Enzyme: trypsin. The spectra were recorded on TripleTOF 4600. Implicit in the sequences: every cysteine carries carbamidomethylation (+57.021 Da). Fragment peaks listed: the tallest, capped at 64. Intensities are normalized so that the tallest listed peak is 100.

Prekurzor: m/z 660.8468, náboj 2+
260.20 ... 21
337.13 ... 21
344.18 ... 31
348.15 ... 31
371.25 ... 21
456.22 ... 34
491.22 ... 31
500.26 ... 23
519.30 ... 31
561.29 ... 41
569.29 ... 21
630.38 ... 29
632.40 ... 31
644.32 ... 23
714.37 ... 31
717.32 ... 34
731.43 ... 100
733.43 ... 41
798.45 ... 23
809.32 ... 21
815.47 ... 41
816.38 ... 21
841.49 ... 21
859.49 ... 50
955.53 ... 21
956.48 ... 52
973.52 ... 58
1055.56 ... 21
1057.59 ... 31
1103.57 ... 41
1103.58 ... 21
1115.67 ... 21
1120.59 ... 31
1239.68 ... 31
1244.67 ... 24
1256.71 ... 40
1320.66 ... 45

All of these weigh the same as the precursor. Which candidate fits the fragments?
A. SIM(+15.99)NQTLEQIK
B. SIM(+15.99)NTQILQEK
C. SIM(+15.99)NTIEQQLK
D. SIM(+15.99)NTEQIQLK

The answer is SIM(+15.99)NQTLEQIK, option A.

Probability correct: 99%
Fragment matches: 260.20: y2 | 344.18: internal TLE | 348.15: b3 | 630.38: y5 | 731.43: y6 | 841.49: y7-H2O | 859.49: y7 | 955.53: y8-H2O | 973.52: y8 | 1120.59: y9